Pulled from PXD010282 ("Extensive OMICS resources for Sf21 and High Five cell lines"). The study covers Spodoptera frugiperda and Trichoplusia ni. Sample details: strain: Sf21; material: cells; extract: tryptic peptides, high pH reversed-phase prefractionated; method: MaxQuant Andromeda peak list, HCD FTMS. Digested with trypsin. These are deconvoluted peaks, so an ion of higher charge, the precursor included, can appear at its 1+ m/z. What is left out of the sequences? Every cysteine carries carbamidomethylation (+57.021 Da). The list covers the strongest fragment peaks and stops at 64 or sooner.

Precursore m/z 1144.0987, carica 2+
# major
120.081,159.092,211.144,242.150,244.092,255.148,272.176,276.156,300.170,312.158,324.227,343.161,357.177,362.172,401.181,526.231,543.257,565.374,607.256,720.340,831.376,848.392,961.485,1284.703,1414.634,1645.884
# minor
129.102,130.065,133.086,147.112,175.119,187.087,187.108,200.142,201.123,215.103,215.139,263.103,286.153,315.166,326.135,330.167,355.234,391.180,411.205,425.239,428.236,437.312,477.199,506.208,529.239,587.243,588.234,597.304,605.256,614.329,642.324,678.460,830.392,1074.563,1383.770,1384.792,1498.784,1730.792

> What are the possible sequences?
WLQDVFDVPLIIQLTDDEK
Confidence in the match: firm, 99%

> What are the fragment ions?
| m/z | ion |
|---|---|
| 147.112 | y1 |
| 276.156 | y2 |
| 391.180 | y3 |
| 506.208 | y4 |
| 607.256 | y5 |
| 720.340 | y6 |
| 848.392 | y7 |
| 961.485 | y8 |
| 1074.563 | y9 |
| 1284.703 | y11 |
| 1383.770 | y12 |
| 1498.784 | y13 |
| 1645.884 | y14 |
| 300.170 | b2 |
| 543.257 | b4 |
| 642.324 | b5 |
| 129.102 | y1-H2O |
| 830.392 | y7-H2O |
| 831.376 | y7-NH3 |
| 411.205 | b3-NH3 |
| 526.231 | b4-NH3 |
| 272.176 | a2 |
| 614.329 | a5 |
| 187.108 | int. DV-CO |
| 211.144 | int. PL |
| 215.103 | int. DV |
| 215.139 | int. LT |
| 242.150 | int. LQ |
| 244.092 | int. QD |
| 263.103 | int. FD |
| 312.158 | int. DVP |
| 324.227 | int. PLI |
| 330.167 | int. LTD |
| 343.161 | int. QDV |
| 355.234 | int. IIQ |
| 357.177 | int. LQD |
| 362.172 | int. DVF |
| 425.239 | int. DVPL |
| 437.312 | int. PLII |
| 477.199 | int. DVFD |
| 565.374 | int. PLIIQ |
| 120.081 | F immonium |
| 159.092 | W immonium |

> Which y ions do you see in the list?
y1, y2, y3, y4, y5, y6, y7, y8, y9, y11, y12, y13 and y14.

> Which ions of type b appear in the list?
b2, b4 and b5.

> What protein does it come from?
Tryptophan--tRNA ligase, cytoplasmic (LOC118275475, A0A9R0EPW0, Spodoptera frugiperda), residues 115 to 133 (not unique: other genes encoding it, 2).